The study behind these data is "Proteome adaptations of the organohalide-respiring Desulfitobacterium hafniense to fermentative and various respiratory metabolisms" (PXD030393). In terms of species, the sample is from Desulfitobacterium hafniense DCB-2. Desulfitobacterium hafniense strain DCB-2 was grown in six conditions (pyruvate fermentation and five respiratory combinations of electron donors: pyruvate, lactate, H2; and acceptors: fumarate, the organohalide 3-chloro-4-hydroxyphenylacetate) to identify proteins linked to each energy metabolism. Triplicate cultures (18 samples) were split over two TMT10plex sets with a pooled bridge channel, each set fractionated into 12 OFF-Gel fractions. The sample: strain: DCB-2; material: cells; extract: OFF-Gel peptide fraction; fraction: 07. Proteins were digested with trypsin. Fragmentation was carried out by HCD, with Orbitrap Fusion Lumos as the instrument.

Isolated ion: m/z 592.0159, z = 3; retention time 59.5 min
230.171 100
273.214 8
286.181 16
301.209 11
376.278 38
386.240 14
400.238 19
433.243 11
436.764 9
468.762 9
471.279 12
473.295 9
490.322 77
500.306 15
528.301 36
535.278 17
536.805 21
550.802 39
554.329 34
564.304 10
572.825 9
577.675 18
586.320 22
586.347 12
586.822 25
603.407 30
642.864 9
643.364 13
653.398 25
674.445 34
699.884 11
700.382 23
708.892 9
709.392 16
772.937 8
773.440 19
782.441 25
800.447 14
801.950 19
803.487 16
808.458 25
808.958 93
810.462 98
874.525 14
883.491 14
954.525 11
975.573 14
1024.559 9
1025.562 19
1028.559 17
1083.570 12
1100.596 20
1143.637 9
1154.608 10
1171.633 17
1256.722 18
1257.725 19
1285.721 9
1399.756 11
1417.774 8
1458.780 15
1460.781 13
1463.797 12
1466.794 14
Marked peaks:
y1 +K(tmt)	376.278
y2 +N	490.322
y3 +I	603.407
y4 +A	674.445
y5 +E	803.487
y6 +A	874.525
y7 +T	975.573
b4(2+)	286.181
b6(2+) +VE	400.238
b9 +TAE	1100.596
b9(2+)	550.802
b10 +A	1171.633
b10(2+)	586.320
b11(2+) +I	642.864
b12(2+) +N	699.884
y2-NH3	473.295
b4-NH3	554.329
b5-NH3	653.398
b6-NH3	782.441
b7-NH3	883.491
b8-NH3	954.525
b9-NH3	1083.570
b10-NH3	1154.608
a10	1143.637
whole tag	230.171
b10(2+) 13C	586.822
b11(2+) 13C	643.364
Candidates:
* (tmt)-GAGRVETAEAINK(tmt) (0.99)
Elemental formula: C70[13C]8H134N20[15N]2O24; Calculated mass: 1773.0150 Da; Precursor error: +6.1 ppm; Organism: Desulfitobacterium hafniense; Order not fixed by the main ion series: G1-R4, V5-E6